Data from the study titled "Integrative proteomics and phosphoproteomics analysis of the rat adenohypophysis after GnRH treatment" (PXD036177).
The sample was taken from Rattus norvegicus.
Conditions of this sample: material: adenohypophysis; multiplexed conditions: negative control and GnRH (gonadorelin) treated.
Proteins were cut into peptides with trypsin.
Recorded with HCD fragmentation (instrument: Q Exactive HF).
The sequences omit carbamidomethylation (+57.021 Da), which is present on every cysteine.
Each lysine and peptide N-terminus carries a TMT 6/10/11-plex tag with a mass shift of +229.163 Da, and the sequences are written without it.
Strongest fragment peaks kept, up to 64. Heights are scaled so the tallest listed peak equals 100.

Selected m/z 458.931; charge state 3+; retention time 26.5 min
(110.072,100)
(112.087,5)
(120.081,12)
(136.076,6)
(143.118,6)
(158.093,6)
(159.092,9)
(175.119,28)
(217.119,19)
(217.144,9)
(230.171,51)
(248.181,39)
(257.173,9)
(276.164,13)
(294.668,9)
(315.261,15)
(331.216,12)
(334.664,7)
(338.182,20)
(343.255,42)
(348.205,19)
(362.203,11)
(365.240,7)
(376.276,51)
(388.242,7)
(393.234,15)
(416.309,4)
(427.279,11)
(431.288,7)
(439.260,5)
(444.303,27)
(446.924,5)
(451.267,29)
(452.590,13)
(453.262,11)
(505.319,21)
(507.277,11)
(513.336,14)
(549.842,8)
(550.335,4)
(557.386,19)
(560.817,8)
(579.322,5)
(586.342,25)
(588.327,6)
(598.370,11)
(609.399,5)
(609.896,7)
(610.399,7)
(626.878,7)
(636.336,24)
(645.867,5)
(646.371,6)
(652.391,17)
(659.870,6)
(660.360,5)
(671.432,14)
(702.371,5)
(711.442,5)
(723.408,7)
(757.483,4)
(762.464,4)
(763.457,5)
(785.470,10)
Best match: LQDHFEK (0.95)
Modified residues: only the fixed ones
Formula: C57[13C]8H101N13[15N]2O17
Cleavages seen: 5 of 6
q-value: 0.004
Protein's organism: Rattus norvegicus
Precursor neutral mass: 1373.771 Da
Order not shown by the fragments: Q2-D3
Labelled peaks:
* 376.276 = y1
* 505.319 = y2
* 652.391 = y3
* 343.255 = b1
* 586.342 = b3
* 723.408 = b4
* 362.203 = b4^2
* 315.261 = a1
* 453.262 = prec-NH3^3
* 110.072 = imm H
* 120.081 = imm F
* 230.171 = cleaved tag